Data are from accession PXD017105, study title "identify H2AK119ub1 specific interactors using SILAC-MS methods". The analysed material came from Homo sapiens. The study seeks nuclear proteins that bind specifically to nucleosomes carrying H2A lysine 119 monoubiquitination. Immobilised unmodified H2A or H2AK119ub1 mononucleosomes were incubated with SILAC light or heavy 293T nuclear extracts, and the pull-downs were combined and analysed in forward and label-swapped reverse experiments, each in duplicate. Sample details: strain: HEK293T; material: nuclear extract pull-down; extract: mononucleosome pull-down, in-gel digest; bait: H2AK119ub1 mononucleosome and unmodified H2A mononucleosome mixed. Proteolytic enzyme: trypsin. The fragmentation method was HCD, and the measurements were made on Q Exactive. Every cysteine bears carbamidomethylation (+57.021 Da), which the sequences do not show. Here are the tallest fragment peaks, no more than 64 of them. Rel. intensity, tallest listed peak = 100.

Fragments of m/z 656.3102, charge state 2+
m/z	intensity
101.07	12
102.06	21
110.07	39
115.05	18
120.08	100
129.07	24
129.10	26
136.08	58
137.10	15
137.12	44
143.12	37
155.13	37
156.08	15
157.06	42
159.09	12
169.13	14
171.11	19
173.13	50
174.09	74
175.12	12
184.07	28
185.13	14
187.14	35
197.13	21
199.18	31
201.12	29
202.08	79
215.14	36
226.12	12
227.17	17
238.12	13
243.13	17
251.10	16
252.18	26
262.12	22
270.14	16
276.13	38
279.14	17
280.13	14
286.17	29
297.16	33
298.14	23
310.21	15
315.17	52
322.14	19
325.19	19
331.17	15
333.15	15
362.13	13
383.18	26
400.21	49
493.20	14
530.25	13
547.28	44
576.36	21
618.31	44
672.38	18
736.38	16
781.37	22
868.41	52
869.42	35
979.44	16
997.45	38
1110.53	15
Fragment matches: 155.13 y1; 286.17 y2; 400.21 y3; 547.28 y4; 618.31 y5; 781.37 y6; 868.41 y7; 997.45 y8; 1110.53 y9; 202.08 b2; 315.17 b3; 137.12 y1-H2O; 383.18 y3-NH3; 530.25 y4-NH3; 979.44 y8-H2O; 184.07 b2-H2O; 297.16 b3-H2O; 298.14 b3-NH3; 174.09 a2; 173.13 internal-SL-CO; 201.12 internal-SL; 215.14 internal-LE-CO; 243.13 internal-LE; 251.10 internal-SY; 262.12 internal-FN; 322.14 internal-SYA; 333.15 internal-AFN; 102.06 immonium E; 120.08 immonium F; 136.08 immonium Y
Possible identities:
#1 NSLESYAFNMK(+8): 0.99
Chemical formula: C51[13C]6H86N12[15N]2O19S
Cleavages seen: 9 of 10
Residues the ladder does not order: N1-S2